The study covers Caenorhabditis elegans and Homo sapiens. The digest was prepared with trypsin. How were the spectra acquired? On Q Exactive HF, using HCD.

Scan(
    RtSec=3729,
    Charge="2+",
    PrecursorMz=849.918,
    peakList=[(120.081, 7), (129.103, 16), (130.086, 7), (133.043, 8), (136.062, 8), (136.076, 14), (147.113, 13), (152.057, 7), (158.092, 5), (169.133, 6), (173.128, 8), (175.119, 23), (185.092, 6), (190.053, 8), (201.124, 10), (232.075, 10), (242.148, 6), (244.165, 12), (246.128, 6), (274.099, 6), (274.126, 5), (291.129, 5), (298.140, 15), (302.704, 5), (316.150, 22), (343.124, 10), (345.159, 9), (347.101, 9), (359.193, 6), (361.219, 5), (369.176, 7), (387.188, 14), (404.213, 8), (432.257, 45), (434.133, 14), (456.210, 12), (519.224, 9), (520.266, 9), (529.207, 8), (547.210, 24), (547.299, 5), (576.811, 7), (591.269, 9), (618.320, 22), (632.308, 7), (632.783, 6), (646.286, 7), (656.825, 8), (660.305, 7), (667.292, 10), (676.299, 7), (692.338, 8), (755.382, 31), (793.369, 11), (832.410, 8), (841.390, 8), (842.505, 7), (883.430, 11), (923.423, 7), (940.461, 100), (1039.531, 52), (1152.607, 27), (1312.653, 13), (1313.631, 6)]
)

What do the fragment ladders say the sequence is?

The precursor, m/z 849.918 with charge state 2+, has neutral mass 1697.821 Da.

y series (read from the C-terminus; start 19.018, water plus a proton):
y1 175.119: +156.101 = R
y3 361.219: +186.100 = possibly S + V
y4 432.257: +71.038 = A
y? 618.320: +186.063 = possibly W, or A + D, or E + G
y? 755.382: +137.062 = H
y? 883.430: +128.048 = Q
y? 940.461: +57.031 = G
y? 1039.531: +99.070 = V
y? 1152.607: +113.076 = L/I
y? 1312.653: +160.046 = C(+57.02)
Last y ion to MH+: 386.18 = an unresolved gap

Reading from the N-terminal end, the b series starts at a proton (1.007):
b2 201.124: +200.117 = possibly L/I + S, or T + V
b3 316.150: +115.026 = D
b4 387.188: +71.038 = A
b5 547.210: +160.022 = C(+57.02)
b6 660.305: +113.095 = L/I

That gives [gap 200.117]DAC[+57.0215]LVGQH[gap 186.063]A[gap 186.100]R; these steps do not settle the rest. Each L may be isoleucine.

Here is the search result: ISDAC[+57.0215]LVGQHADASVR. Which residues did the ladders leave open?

The gap of 200.117 is IS, calculated 200.116.
The gap of 186.063 is AD, calculated 186.064.
The gap of 186.100 is SV, calculated 186.100.
Total: 1697.816 Da calculated, 1697.821 Da from the precursor.

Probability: 99%
Peak annotations: imm(C(cam)) 133.043, y_1-NH3 158.092, a_2 173.128, y_1 175.119, b_2 201.124, AC[+57.0215] internal 232.075, b_3-H2O 298.140, b_3 316.150, AC[+57.0215]L internal 345.159, DAC[+57.0215] internal 347.101, a_4 359.193, y_3 361.219, b_4-H2O 369.176, b_4 387.188, y_4 432.257, SDAC[+57.0215] internal 434.133, a_5 519.224, y_10++ 520.266, b_5-H2O 529.207, b_5 547.210, y_11++ 576.811, y_6 618.320, a_6 632.308, y_12++ 656.825, b_6 660.305, y_13++ 692.338, y_7 755.382, y_15++ 793.369, parent-NH3++ 841.390, y_8 883.430, y_9-NH3 923.423, y_9 940.461, y_10 1039.531, y_11 1152.607, y_12 1312.653